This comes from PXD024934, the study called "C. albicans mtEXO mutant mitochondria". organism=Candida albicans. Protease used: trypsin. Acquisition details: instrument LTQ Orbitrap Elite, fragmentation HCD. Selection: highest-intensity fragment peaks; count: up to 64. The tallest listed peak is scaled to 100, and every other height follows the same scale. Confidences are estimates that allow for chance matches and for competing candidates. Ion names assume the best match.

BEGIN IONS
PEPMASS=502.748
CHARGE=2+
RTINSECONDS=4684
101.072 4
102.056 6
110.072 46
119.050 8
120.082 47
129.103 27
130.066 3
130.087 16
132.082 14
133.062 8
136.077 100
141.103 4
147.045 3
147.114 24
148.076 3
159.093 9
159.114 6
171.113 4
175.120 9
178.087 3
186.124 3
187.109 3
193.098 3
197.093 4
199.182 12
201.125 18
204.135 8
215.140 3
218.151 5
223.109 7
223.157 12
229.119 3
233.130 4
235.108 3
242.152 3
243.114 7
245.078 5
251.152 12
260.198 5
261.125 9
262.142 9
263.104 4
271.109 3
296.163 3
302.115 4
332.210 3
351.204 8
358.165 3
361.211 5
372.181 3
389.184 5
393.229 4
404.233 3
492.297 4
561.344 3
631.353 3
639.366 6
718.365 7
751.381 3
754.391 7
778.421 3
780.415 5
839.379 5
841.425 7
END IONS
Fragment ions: [(175.120, "y1+ +R"), (393.229, "y3+ +AF"), (492.297, "y4+ +V"), (639.366, "y5+ +F"), (754.391, "y6+ +D"), (841.425, "y7+ +S"), (223.109, "a2+"), (120.082, "imm(F)"), (136.077, "imm(Y)")]
First choice: YSDFVAFR
Assignment confidence: confident
Theoretical neutral mass: 1003.4763 Da
Explained intensity: 33%
Bond coverage: 6 of 7
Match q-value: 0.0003